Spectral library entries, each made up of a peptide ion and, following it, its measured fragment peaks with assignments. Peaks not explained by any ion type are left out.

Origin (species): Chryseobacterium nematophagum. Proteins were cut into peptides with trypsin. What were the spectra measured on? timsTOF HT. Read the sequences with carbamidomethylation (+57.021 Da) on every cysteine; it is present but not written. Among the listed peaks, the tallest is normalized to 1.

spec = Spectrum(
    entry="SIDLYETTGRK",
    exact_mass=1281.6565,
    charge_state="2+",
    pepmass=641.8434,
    mz_values=[316.150, 342.204, 360.235, 392.182, 401.241, 411.225, 429.236, 461.284, 521.227, 544.318, 562.332, 564.305, 574.290, 592.299, 673.364, 674.350, 691.374, 721.339, 836.420, 854.438, 967.522, 1064.532, 1082.550, 1136.562, 1195.636, 1282.668],
    intensity_values=[0.332, 0.013, 0.031, 0.012, 0.054, 0.011, 0.081, 0.068, 0.011, 0.010, 0.275, 0.030, 0.020, 0.022, 0.045, 0.022, 0.595, 0.011, 0.058, 0.900, 0.315, 0.061, 0.850, 0.012, 0.048, 1.000],
    label=["b3", "int(IDL)", "y3", "int(DLY)", "a4", "b4-H2O", "b4", "y4", "int(DLYE)", "y5-H2O", "y5", "a5", "b5-H2O", "b5", "y6-H2O", "y6-NH3", "y6", "b6", "y7-H2O", "y7", "y8", "y9-H2O", "y9", "b10", "y10", "p"]
)
Probability correct: 99%

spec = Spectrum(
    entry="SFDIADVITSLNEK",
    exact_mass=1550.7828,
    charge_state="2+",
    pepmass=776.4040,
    mz_values=[350.136, 390.197, 463.212, 503.287, 590.316, 649.282, 691.361, 748.343, 767.385, 767.882, 804.447, 843.433, 861.431, 903.521, 1018.538, 1089.577, 1202.668],
    intensity_values=[0.743, 0.185, 0.216, 0.076, 0.382, 0.223, 0.433, 0.177, 0.079, 0.084, 0.962, 0.107, 0.202, 0.260, 0.727, 1.000, 0.194],
    label=["b3", "y3", "b4", "y4", "y5", "b6", "y6", "b7", "p-H2O²⁺", "p-NH3²⁺", "y7", "b8-H2O", "b8", "y8", "y9", "y10", "y11"]
)
Probability correct: 99%

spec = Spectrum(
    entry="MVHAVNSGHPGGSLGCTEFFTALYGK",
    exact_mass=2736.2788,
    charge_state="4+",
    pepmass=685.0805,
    mz_values=[367.199, 368.179, 480.278, 538.278, 551.322, 616.285, 652.369, 781.421, 799.432, 887.399, 933.436, 946.508, 1075.557, 1144.531, 1213.561, 1303.629, 1344.651, 1384.657, 1401.672, 1644.738, 1791.812],
    intensity_values=[0.430, 0.195, 0.182, 0.151, 0.501, 0.590, 1.000, 0.134, 0.692, 0.214, 0.351, 0.234, 0.122, 0.140, 0.508, 0.259, 0.440, 0.178, 0.847, 0.244, 0.261],
    label=["y3", "b3", "y4", "b5", "y5", "b13²⁺", "y6", "y7-H2O", "y7", "b18-H2O²⁺", "b9", "y8", "y9", "b12", "b13-H2O", "y25²⁺", "b14", "b15-NH3", "b15", "b17-H2O", "b18"]
)
Probability correct: 99%

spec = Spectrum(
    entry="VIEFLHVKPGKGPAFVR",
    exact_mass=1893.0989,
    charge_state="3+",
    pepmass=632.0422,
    mz_values=[342.208, 464.765, 578.346, 599.015, 624.876, 646.361, 646.885, 774.453, 776.964, 777.462, 838.485, 928.537, 966.579, 1056.643, 1292.782, 1405.843, 1552.918, 1663.948, 1681.954, 1795.051],
    intensity_values=[0.043, 0.065, 0.057, 0.040, 0.071, 0.041, 0.119, 0.043, 0.104, 0.190, 0.054, 0.431, 0.043, 0.239, 0.165, 0.240, 0.362, 0.118, 1.000, 0.245],
    label=["b3", "y9²⁺", "y11²⁺", "y16³⁺", "b11²⁺", "y6", "y12²⁺", "y7", "y14²⁺", "y14²⁺ M+1", "b7", "y9", "b8", "y10", "y12", "y13", "y14", "y15-H2O", "y15", "y16"]
)
Probability correct: 99%

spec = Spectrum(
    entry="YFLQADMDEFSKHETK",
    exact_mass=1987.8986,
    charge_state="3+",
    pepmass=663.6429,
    mz_values=[283.149, 311.143, 514.264, 617.294, 642.370, 683.805, 774.832, 783.347, 839.892, 876.447, 913.428, 1120.533, 1437.638, 1547.691, 1565.713],
    intensity_values=[0.172, 0.210, 0.485, 0.134, 0.182, 0.147, 0.332, 0.531, 1.000, 0.144, 0.238, 0.173, 0.533, 0.583, 0.501],
    label=["a2", "b2", "y4", "y10-H2O²⁺", "y5", "y11²⁺", "y13-NH3²⁺", "y13²⁺", "y14²⁺", "y7", "y15²⁺", "y9", "y12", "y13-H2O", "y13"]
)
Probability correct: 99%